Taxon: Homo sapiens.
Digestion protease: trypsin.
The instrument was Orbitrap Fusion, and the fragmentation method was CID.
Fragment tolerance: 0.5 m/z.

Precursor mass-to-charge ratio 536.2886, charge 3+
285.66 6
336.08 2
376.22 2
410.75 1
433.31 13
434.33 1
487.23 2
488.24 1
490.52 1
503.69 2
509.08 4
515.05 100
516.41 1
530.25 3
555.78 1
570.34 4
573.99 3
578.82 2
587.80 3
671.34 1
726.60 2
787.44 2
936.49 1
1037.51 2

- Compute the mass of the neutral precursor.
  1605.844 Da; that is (m/z − 1.00728) times 3.

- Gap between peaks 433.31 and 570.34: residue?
  The spacing comes out at 137.03. That corresponds to histidine (H), residue mass 137.06.

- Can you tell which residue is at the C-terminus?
  That is lysine (K).

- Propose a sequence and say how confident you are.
  #1 (tmt)-M(ox)IPSLC(mmts)THGK(tmt): confident, 99%

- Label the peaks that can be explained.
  [(433.31, "y2+"), (285.66, "y3++"), (570.34, "y3+"), (530.25, "parent-H2O+++"), (587.80, "b8++"), (1037.51, "b7+"), (578.82, "b8-H2O++"), (787.44, "b5+"), (936.49, "b6+"), (434.33, "y2+ M+1")]

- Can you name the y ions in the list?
  y2 and y3.

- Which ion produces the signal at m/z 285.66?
  m/z 285.66 = y3++; the last 3 residues (HGK), charge 2+.